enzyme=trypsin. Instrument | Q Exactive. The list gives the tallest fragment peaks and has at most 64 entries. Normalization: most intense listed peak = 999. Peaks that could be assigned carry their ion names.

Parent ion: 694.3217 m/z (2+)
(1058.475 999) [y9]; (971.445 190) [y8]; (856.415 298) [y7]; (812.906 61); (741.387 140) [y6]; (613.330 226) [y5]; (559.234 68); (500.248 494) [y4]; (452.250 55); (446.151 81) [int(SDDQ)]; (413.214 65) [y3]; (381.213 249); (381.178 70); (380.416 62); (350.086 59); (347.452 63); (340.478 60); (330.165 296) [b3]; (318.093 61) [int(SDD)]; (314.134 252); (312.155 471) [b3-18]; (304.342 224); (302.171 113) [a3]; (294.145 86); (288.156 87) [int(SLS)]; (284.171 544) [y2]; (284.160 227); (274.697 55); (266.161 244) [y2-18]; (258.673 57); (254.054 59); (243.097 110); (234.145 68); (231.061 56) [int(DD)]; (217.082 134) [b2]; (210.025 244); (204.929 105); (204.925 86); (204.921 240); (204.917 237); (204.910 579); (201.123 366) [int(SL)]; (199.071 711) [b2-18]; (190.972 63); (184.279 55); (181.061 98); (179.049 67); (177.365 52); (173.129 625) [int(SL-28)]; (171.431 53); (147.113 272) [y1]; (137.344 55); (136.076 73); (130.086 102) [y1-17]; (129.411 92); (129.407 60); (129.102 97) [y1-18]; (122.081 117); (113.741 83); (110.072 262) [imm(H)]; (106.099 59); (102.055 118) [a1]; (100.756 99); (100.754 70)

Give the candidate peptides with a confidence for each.
#1 [+42.0106]-SSLSDDQISEHK (confidence 99%)

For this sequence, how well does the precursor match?
The theoretical value, m/z 694.3204, yields a relative error of +1.8 ppm.